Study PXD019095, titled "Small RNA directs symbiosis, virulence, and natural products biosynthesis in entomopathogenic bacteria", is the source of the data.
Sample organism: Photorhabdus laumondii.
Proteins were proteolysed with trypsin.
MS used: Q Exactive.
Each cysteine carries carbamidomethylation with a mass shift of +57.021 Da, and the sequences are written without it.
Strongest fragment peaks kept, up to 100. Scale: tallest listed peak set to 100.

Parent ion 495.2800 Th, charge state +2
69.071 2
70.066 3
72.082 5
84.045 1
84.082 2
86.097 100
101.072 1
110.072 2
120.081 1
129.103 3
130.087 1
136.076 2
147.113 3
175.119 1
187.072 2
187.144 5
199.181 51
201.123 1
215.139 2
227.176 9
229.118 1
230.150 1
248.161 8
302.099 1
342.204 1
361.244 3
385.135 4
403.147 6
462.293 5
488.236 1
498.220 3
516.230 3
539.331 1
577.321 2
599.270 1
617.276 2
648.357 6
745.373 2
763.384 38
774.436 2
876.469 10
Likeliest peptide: IIDADTLTK, 0.99
Molecular formula: C43H76N10O16
Theoretical neutral mass: 988.5441 Da
Error: +1.4 ppm
Bonds covered: 8 of 8
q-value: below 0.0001
Species: Photorhabdus laumondii
Precursor neutral mass: 988.545 Da
Order not shown by the fragments: none
Fragment assignments: y1+ (147.11); y2+ (248.16); y3+ (361.24); y4+ (462.29); y5+ (577.32); y6+ (648.36); y7+ (763.38); y8+ (876.47); b2+ (227.18); b3+ (342.20); y1-H2O+ (129.10); y1-NH3+ (130.09); y2-H2O+ (230.15); y7-H2O+ (745.37); a2+ (199.18); DA internal (187.07); TL-CO internal (187.14); ID-CO internal (201.12); TL internal (215.14); ID internal (229.12); DAD internal (302.10); DADT internal (403.15); immonium K-NH3 (84.08); immonium L/I (86.10)